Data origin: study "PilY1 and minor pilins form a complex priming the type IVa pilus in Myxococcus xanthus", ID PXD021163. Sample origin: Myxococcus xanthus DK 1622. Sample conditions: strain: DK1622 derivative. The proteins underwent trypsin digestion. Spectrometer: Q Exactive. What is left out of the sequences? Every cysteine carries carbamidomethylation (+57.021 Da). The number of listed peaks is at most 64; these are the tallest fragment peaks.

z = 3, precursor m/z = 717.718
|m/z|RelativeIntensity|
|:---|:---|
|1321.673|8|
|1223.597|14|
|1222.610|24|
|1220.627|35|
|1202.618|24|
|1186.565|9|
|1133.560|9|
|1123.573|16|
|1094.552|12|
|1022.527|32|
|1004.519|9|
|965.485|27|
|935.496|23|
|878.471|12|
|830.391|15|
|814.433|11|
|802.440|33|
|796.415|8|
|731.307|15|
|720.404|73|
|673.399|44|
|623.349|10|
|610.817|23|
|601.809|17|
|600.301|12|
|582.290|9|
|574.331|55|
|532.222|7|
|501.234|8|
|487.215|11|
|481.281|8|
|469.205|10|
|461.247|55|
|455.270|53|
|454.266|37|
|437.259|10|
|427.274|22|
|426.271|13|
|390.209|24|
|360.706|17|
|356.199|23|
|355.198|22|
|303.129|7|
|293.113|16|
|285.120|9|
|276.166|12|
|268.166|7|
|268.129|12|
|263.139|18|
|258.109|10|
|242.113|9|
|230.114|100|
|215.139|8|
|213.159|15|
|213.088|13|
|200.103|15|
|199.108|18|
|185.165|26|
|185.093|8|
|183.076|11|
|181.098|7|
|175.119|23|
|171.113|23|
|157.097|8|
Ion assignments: 175.119 [y1] | 623.349 [y5] | 720.404 [y6] | 360.706 [y6 2+] | 878.471 [y8] | 935.496 [y9] | 1022.527 [y10] | 1123.573 [y11] | 1220.627 [y12] | 610.817 [y12 2+] | 303.129 [b4] | 1004.519 [y10-H2O] | 1202.618 [y12-H2O] | 601.809 [y12-H2O 2+] | 285.120 [b4-H2O] | 487.215 [b6-H2O] | 600.301 [b7-H2O] | 814.433 [b9-H2O] | 501.234 [int. PTSGGT]
Proposed peptide: SGGTTTLLTVPTSGGTPSTLFR (highly likely)
Modified residues: none | Chemical formula: C93H155N25O33 | Calculated monoisotopic mass: 2150.1219 Da | Bonds covered: 9 of 21 | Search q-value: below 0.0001 | Organism: Myxococcus xanthus | Neutral mass: 2150.132 Da
Looks chimeric with: AQSSDEIVVGAEYEVLANTR (3+), giving 200.103 [b2] | 276.166 [y2] | 390.209 [y3] | 461.247 [y4] | 574.331 [y5] | 673.399 [y6] | 802.440 [y7] | 830.391 [b8] | 1094.552 [y9] | 1186.565 [b12] | 1222.610 [y11] | 1321.673 [y12]